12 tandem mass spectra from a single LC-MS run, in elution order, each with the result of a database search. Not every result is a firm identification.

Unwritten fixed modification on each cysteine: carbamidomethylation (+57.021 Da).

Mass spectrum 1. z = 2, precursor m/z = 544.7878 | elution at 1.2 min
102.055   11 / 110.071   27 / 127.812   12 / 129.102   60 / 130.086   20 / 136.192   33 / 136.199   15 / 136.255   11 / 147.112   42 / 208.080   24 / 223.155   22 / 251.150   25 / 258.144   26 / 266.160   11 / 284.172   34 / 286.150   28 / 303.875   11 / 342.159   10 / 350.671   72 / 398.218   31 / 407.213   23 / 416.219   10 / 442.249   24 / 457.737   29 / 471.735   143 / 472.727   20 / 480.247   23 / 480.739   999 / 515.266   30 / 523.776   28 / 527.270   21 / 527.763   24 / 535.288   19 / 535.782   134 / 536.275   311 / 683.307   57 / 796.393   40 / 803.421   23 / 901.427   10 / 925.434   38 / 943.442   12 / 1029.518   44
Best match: REREEIEK (prob. 0.95)
Peak labels:
mz,ion
102.055,imm(E)
129.102,y1-H2O
130.086,y1-NH3
147.112,y1
258.144,y2-H2O
286.150,b2
342.159,b5-NH3(2+)
350.671,b5(2+)
407.213,b6(2+)
442.249,b3
471.735,b7(2+)
535.782,precursor-H2O(2+)
536.275,precursor-NH3(2+)
683.307,b5-NH3
796.393,b6-NH3
803.421,y6
925.434,b7-NH3

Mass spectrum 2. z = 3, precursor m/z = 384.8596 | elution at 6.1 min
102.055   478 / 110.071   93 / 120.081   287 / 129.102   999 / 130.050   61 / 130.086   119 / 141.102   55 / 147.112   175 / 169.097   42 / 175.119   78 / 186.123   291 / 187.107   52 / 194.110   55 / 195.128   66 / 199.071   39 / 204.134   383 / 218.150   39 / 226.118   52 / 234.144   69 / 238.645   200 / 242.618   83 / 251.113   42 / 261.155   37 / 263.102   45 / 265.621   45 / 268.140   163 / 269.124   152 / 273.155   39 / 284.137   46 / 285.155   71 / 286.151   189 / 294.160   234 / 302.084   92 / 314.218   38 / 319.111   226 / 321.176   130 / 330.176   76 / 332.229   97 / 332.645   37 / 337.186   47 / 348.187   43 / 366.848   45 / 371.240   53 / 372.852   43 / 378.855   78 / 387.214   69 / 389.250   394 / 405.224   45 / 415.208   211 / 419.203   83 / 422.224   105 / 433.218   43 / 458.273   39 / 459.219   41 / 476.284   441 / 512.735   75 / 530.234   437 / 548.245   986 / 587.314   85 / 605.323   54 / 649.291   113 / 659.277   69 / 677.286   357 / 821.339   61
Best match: ERFDESGKGK (prob. 0.99)
Peak labels:
mz,ion
102.055,a1
120.081,imm(F)
129.102,y1-H2O
130.086,y1-NH3
147.112,y1
186.123,y2-H2O
187.107,y2-NH3
195.128,y4(2+)
204.134,y2
238.645,y5(2+)
263.102,internal FD
265.621,b4-H2O(2+)
268.140,b2-H2O
269.124,b2-NH3
273.155,internal SGK
286.151,b2
294.160,y6-H2O(2+)
314.218,y3-H2O
330.176,internal SGKG
332.229,y3
371.240,y4-H2O
378.855,precursor-H2O(3+)
389.250,y4
405.224,a3
415.208,b3-H2O
419.203,internal RFD
433.218,b3
458.273,y5-H2O
476.284,y5
530.234,b4-H2O
548.245,b4
587.314,y6-H2O
605.323,y6
649.291,a5
659.277,b5-H2O
677.286,b5
821.339,b7

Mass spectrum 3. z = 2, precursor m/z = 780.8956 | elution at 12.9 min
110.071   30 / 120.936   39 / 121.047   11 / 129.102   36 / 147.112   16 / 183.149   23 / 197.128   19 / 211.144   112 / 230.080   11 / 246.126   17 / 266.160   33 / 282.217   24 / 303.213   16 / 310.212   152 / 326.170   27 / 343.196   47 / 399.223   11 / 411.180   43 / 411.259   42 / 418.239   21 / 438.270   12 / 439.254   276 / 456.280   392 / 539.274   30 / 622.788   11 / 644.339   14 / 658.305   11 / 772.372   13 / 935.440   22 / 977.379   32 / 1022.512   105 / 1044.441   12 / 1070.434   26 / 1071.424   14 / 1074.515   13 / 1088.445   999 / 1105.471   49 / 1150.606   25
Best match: CIHKPTSQEYAVK (prob. 0.90)
Peak labels:
mz,ion
110.071,imm(H)
129.102,y1-H2O
147.112,y1
246.126,a2
411.180,b3
539.274,b4
622.788,b10(2+)
644.339,y11(2+)
658.305,b11(2+)
935.440,b8-NH3
1022.512,y9
1150.606,y10

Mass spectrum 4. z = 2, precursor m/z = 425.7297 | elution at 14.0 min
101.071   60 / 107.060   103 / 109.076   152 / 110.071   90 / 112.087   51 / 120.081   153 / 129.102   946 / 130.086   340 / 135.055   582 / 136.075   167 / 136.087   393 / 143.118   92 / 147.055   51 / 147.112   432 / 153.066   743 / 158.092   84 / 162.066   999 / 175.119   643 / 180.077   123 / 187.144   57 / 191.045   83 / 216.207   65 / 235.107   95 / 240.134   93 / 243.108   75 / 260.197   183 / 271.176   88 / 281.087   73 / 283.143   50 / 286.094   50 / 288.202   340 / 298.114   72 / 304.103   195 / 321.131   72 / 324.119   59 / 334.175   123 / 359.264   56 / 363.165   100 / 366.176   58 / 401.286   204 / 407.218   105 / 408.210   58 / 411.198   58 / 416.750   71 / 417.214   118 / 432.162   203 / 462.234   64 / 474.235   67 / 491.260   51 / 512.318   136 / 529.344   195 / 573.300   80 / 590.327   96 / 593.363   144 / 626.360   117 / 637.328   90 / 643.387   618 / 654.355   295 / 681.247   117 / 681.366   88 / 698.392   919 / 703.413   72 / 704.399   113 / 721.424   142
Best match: unidentified
Seems to contain ions of: KQSFVLK, 2+, precursor 425.26. Ions: y1 147.112, y2 260.197, y3 359.264, b4 491.260, b5 590.327, y5 593.363, b6 703.413, y6 721.424

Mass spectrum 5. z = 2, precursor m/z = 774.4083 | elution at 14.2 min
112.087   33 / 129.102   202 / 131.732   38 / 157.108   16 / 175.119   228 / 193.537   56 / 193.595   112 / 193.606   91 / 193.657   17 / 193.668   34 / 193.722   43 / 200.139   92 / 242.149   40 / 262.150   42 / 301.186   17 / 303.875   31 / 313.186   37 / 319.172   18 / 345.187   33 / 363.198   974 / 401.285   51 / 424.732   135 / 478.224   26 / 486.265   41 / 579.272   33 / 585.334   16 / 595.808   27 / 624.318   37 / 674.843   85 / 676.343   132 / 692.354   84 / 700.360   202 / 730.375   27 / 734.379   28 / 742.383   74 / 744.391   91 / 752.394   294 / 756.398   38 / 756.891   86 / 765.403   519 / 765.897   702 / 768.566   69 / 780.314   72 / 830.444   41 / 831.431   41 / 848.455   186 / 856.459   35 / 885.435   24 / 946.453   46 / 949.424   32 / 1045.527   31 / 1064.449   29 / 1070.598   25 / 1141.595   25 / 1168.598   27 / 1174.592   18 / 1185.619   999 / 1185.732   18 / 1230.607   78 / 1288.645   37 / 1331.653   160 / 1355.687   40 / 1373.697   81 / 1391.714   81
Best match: AKTGGAVDRLTDTSR (prob. 0.99)
Peak labels:
mz,ion
112.087,imm(R-NH3)
157.108,y1-H2O
175.119,y1
200.139,b2
262.150,y2
301.186,b3
345.187,y3-H2O
363.198,y3
424.732,y7(2+)
478.224,y4
486.265,b6
579.272,y5
585.334,b7
595.808,y11(2+)
624.318,y12(2+)
674.843,y13(2+)
692.354,y6
700.360,b8
730.375,y14-NH3(2+)
765.403,precursor-H2O(2+)
765.897,precursor-NH3(2+)
830.444,y7-H2O
831.431,y7-NH3
848.455,y7
856.459,b9
946.453,y8-NH3
1045.527,y9-NH3
1070.598,b11
1168.598,b12-NH3
1185.619,b12
1230.607,y12-NH3
1331.653,y13-NH3
1355.687,b14-H2O
1373.697,b14

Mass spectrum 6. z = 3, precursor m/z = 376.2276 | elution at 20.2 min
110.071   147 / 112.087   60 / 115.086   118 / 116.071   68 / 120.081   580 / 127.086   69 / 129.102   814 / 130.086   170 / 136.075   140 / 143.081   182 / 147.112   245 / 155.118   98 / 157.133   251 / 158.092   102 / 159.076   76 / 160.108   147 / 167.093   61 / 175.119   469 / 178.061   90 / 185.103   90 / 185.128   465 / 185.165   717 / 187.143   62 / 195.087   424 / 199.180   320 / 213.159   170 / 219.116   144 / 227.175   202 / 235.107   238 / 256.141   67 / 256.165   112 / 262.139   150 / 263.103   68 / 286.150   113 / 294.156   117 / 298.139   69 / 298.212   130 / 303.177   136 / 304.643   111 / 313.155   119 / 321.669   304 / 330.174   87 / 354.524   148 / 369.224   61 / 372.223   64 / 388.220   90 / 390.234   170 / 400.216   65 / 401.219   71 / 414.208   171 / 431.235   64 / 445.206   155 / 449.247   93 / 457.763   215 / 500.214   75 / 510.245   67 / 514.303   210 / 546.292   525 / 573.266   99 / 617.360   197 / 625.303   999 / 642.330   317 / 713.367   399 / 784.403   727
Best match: unidentified

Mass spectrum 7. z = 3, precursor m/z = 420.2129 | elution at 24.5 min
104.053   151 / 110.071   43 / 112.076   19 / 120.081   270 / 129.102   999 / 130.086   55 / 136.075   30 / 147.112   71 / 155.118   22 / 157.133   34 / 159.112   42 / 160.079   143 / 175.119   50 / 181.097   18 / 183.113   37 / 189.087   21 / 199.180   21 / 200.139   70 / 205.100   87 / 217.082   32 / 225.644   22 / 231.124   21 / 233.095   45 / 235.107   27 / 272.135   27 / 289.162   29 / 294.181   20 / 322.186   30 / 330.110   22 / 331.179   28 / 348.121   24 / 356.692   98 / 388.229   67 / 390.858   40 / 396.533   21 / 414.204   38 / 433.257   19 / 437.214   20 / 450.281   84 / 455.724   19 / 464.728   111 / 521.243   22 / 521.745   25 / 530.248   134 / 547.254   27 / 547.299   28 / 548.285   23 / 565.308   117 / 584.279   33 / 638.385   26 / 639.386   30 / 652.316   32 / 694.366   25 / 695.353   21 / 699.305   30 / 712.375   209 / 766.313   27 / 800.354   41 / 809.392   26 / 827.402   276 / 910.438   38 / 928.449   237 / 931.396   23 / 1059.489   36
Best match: AKMTDFDRFK (prob. 0.99)
Peak labels:
mz,ion
104.053,imm(M)
120.081,imm(F)
129.102,y1-H2O
130.086,y1-NH3
147.112,y1
183.113,b2-NH3
189.087,internal TD-CO
200.139,b2
205.100,internal MT-CO
217.082,internal TD
225.644,y3(2+)
233.095,internal MT
272.135,internal DR
294.181,y2
330.110,internal MTD-H2O
331.179,b3
348.121,internal MTD
356.692,y5(2+)
396.533,y9(3+)
414.204,y6(2+)
433.257,y3-NH3
450.281,y3
455.724,y7-H2O(2+)
464.728,y7(2+)
521.243,y8-H2O(2+)
521.745,y8-H2O(2+)+i
530.248,y8(2+)
547.254,b5
547.299,y4-H2O
548.285,y4-NH3
565.308,y4
694.366,y5-H2O
695.353,y5-NH3
712.375,y5
809.392,y6-H2O
827.402,y6
910.438,y7-H2O
928.449,y7
1059.489,y8

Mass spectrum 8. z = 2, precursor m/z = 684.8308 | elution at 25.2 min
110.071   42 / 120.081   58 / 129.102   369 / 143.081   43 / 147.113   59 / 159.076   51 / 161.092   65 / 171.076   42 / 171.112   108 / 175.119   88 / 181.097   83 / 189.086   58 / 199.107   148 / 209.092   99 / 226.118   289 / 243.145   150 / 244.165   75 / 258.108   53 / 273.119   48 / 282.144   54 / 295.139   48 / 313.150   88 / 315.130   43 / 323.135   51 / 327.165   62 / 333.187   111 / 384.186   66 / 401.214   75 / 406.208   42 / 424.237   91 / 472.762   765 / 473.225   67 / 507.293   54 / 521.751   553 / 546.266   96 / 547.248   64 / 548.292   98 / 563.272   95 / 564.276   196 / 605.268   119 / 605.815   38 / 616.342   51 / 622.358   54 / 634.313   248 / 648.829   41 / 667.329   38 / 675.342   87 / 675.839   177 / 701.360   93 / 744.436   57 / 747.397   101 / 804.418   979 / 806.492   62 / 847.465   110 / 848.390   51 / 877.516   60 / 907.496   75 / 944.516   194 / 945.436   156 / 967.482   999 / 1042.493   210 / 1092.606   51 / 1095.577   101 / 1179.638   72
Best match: unknown

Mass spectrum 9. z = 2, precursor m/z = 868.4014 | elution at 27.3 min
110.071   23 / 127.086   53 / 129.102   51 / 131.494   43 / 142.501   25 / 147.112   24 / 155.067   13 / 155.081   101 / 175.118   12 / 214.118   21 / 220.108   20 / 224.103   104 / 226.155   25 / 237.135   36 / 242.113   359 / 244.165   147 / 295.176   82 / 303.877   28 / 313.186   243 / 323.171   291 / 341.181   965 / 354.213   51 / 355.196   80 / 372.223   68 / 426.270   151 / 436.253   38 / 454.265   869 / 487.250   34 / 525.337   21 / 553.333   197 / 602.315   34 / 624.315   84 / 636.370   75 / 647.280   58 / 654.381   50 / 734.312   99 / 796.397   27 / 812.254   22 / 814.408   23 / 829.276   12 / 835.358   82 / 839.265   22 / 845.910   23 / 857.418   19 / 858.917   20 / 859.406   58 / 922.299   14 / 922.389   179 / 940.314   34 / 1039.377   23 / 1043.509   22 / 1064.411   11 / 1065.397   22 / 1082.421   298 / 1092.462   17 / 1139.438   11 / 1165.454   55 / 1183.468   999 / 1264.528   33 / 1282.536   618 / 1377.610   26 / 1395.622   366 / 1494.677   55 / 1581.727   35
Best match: unidentified

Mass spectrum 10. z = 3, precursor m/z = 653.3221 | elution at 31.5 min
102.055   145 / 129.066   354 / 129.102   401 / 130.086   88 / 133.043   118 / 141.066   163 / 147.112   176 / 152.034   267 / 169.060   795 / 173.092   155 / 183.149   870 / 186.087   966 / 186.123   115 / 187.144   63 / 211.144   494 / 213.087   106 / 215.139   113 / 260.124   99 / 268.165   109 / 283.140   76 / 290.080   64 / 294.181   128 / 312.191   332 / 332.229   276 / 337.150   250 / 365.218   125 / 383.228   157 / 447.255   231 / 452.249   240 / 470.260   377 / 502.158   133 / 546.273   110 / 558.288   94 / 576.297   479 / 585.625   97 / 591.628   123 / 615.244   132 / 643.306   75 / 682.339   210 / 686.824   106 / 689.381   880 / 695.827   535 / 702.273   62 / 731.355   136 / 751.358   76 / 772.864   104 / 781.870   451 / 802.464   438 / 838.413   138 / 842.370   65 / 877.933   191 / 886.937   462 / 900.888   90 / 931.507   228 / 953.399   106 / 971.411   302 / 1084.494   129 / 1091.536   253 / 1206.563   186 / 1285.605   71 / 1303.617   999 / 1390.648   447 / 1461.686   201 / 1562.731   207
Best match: GQPLTASPDCEIIEDGKK (prob. 0.99)
Peak labels:
mz,ion
102.055,imm(E)
129.102,y1-H2O
130.086,y1-NH3
133.043,imm(C(cam))
147.112,y1
169.060,b2-NH3
173.092,internal TA
183.149,internal PL-CO
186.087,b2
186.123,internal GK
187.144,internal LT-CO
211.144,internal PL
213.087,internal PD
215.139,internal LT
260.124,internal TAS
283.140,b3
290.080,internal CE
294.181,internal PLT-H2O
312.191,internal PLT
332.229,y3
383.228,internal PLTA
447.255,y4
470.260,internal PLTAS
502.158,internal PDCE
546.273,y9(2+)
558.288,y5-H2O
576.297,y5
591.628,y16(3+)
615.244,internal PDCEI
643.306,y11-H2O(2+)
686.824,y12-H2O(2+)
689.381,y6
695.827,y12(2+)
772.864,y14-H2O(2+)
781.870,y14(2+)
802.464,y7
838.413,y15(2+)
877.933,y16-H2O(2+)
886.937,y16(2+)
931.507,y8
1091.536,y9
1206.563,y10
1285.605,y11-H2O
1303.617,y11
1390.648,y12
1461.686,y13
1562.731,y14

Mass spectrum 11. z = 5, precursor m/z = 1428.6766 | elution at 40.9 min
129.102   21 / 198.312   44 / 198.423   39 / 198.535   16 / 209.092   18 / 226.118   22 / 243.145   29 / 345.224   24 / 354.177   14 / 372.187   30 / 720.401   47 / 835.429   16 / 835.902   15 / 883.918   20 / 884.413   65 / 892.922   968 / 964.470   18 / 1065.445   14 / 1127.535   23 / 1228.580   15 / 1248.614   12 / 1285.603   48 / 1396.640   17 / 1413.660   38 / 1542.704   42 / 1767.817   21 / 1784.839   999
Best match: unidentified

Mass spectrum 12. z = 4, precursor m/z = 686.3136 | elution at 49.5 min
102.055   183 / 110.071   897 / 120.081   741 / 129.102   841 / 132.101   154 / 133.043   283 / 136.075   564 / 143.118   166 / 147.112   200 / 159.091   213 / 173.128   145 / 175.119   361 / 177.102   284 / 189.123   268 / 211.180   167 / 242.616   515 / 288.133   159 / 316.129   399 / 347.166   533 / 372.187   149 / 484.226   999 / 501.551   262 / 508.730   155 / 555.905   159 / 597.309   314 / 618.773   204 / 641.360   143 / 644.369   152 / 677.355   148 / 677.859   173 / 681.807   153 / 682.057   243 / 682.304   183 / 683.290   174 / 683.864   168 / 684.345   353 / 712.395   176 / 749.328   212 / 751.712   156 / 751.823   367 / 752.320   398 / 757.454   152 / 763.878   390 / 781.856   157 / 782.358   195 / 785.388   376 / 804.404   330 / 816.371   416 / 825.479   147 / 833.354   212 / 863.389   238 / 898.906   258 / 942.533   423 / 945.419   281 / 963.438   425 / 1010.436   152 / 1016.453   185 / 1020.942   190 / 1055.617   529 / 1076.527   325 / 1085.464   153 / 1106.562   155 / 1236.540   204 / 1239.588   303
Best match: unidentified

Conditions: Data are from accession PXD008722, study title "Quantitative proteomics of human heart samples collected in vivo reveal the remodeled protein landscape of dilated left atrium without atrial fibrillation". Sample species: Homo sapiens. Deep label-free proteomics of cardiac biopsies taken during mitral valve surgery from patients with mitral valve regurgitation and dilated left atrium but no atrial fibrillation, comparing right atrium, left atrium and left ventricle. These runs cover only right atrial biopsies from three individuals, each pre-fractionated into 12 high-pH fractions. Conditions of this sample: material: right atrium biopsy; clinical group: mitral valve regurgitation; fraction: 2. Protease used: trypsin. Recorded with HCD fragmentation (instrument: Q Exactive).